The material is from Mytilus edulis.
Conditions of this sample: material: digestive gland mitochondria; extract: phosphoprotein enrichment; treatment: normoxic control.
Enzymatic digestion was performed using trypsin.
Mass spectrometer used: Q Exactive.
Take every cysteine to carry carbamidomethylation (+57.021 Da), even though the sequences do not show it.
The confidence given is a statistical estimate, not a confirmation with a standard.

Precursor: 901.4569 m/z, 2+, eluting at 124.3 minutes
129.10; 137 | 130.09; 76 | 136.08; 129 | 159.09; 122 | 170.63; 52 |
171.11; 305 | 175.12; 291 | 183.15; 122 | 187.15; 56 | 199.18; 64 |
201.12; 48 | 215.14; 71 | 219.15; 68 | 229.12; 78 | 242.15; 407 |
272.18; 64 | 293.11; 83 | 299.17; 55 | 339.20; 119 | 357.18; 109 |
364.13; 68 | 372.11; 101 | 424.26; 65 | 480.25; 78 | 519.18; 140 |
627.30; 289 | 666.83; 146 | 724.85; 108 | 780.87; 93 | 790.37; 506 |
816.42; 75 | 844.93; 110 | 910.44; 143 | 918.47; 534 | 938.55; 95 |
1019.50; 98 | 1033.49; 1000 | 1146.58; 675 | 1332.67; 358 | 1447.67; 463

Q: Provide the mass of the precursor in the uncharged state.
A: 1800.899 Da, i.e. (m/z − 1.00728) × 2.

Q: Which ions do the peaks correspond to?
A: 175.12 -> y1, 627.30 -> y5, 790.37 -> y6, 918.47 -> y7, 1033.49 -> y8, 1146.58 -> y9, 1332.67 -> y10, 666.83 -> y10 2+, 1447.67 -> y11, 780.87 -> y12 2+, 816.42 -> y13 2+, 844.93 -> y14 2+, 171.11 -> b2, 242.15 -> b3, 201.12 -> int(LD-CO), 229.12 -> int(LD), 357.18 -> int(GALD), 136.08 -> imm. Y, 159.09 -> imm. W

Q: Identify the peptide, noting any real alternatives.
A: IGALDWIDKYYTTSR (0.99)

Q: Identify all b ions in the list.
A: b2 and b3.

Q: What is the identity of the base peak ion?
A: The ion y8 accounts for m/z 1033.49: the last 8 residues (DKYYTTSR), charge 1+.

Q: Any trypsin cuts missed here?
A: The missed-cleavage count is 1, with no cut after K9.

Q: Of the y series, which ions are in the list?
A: y1, y5, y6, y7, y8, y9, y10, y11, y12, y13 and y14.